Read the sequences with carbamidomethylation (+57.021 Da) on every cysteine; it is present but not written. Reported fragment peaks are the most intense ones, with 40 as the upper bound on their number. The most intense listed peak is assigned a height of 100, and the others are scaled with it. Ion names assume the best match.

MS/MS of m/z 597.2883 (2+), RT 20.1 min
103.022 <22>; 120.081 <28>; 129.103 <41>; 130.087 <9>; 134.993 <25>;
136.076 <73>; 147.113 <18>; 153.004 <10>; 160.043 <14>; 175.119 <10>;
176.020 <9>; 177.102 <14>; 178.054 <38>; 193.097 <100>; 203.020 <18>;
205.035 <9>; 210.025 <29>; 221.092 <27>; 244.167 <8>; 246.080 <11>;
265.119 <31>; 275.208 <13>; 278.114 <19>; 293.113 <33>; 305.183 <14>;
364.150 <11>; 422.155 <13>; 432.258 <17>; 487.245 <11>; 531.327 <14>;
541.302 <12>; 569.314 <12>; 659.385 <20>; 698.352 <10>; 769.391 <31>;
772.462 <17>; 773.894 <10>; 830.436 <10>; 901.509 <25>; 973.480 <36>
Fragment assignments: 193.097 (a2), 136.076 (imm Y), 129.103 (y1-H2O), 973.480 (y8), 293.113 (int(EY)), 769.391 (y6), 265.119 (int(EY-CO)), 120.081 (imm F), 221.092 (b2), 278.114 (b3), 147.113 (y1), 275.208 (y2), 569.314 (y4), 487.245 (y8^2), 364.150 (int(AEY)), 698.352 (y5), 130.087 (y1-NH3)
Top candidate: GYGFAEYMKK [almost certain, 99%]
Chemical formula: C56H80N12O15S
Precursor error: +2.8 ppm
Intensity explained: 58%
Species: Homo sapiens
Stretches of unproven order: G1-Y2, Y7-M8

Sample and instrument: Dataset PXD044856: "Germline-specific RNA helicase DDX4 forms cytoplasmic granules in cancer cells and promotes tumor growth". The sample was sourced from Homo sapiens. Sample details: treatment: anti-DDX4 immunoprecipitation; extract: immunoprecipitate. Digestion was done with trypsin. Run on LTQ Orbitrap Elite, fragmented with HCD.